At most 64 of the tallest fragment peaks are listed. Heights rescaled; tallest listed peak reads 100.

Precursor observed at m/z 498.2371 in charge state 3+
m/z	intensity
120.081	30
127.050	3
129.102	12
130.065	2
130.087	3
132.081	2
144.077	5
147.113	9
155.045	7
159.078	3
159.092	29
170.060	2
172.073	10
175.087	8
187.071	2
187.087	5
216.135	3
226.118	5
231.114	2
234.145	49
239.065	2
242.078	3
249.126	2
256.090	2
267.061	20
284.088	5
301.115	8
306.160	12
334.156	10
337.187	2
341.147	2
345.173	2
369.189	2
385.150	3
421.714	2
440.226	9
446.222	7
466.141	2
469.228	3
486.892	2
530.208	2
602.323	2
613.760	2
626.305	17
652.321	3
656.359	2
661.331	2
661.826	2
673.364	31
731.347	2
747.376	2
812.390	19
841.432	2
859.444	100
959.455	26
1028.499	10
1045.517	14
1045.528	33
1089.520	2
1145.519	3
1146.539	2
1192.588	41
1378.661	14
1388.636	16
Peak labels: y1 +K at 147.11; y2 +S at 234.15; y3²⁺ +D at 175.09; y4 +P at 446.22; y5 +R at 602.32; y6 +A at 673.36; y6²⁺ at 337.19; y7 +W at 859.44; y8 +W at 1045.52; y9 +F at 1192.59; y10²⁺ +E at 661.33; y11 +G at 1378.66; b2 +NG at 172.07; b3 +E at 301.12; y1-H2O at 129.10; y1-NH3 at 130.09; y2-H2O at 216.14; y7-H2O at 841.43; y7-NH3²⁺ at 421.71; y8-NH3 at 1028.50; y10-H2O²⁺ at 652.32; b2-NH3 at 155.05; b3-NH3 at 284.09; a2 at 144.08; internal GE-CO at 159.08; internal GE at 187.07; internal FW-CO at 306.16; internal FW at 334.16; internal RPD at 369.19; internal ARPD at 440.23; F immonium at 120.08; W immonium at 159.09; y10²⁺+i at 661.83
Suggested sequence: NGEFWWARPDSK (near certain)
Modified residues: none
Theoretical neutral mass: 1491.6895 Da
Precursor error: -0.0 ppm
Matched intensity: 70%
Cleavages seen: 11 of 11
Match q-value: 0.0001

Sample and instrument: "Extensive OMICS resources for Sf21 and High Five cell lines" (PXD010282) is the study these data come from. Species in the dataset: Spodoptera frugiperda and Trichoplusia ni. The sample: strain: High Five; material: cells; extract: tryptic peptides, high pH reversed-phase prefractionated; method: MaxQuant Andromeda peak list, HCD FTMS. Enzyme: trypsin. Processing: isotope clusters collapsed and converted to charge 1; other peaks left as measured.